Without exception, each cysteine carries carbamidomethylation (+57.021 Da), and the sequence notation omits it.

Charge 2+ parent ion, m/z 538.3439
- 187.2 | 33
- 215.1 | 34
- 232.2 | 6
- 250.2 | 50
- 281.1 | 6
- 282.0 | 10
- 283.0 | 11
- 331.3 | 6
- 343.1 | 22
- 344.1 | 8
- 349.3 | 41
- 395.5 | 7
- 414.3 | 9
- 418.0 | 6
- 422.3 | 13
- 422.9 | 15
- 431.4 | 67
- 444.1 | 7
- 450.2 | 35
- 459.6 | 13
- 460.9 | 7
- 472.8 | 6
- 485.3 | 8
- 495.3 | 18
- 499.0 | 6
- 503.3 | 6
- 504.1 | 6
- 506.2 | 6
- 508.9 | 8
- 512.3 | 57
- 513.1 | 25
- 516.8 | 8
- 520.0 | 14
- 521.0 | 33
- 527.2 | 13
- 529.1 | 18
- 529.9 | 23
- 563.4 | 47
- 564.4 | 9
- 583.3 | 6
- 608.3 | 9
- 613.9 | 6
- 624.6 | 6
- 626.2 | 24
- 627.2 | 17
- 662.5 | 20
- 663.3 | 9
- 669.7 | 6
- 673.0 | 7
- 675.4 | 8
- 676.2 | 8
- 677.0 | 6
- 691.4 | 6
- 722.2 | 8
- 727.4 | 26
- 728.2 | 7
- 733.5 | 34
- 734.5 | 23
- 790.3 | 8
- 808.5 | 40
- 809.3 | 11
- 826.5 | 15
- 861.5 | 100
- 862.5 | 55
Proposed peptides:
* TIQAVLTVPK[Label:13C(6)] (99%)
PTMs: a heavy SILAC label on K10; Chemical formula: C43[13C]6H88N12O14; Theoretical neutral mass: 1074.6744 Da
Annotated peaks: 250.2 = y2 | 349.3 = y3 | 450.2 = y4 | 563.4 = y5 | 662.5 = y6 | 733.5 = y7 | 861.5 = y8 | 431.4 = y8++ | 215.1 = b2 | 343.1 = b3 | 414.3 = b4 | 626.2 = b6 | 727.4 = b7 | 826.5 = b8 | 232.2 = y2-H2O | 331.3 = y3-H2O | 495.3 = b5-H2O | 608.3 = b6-H2O | 808.5 = b8-H2O | 187.2 = a2 | 485.3 = a5 | 564.4 = y5 13C | 663.3 = y6 13C | 728.2 = b7 13C | 809.3 = b8-H2O 13C | 862.5 = y8 13C

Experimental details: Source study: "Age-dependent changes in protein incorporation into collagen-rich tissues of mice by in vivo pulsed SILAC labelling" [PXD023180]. Taxonomy: Mus musculus. Experimental condition: treatment: pulsed SILAC heavy lysine diet. The peptides result from digestion with trypsin. The data were collected using CID fragmentation. Fragment tolerance: 0.5 m/z.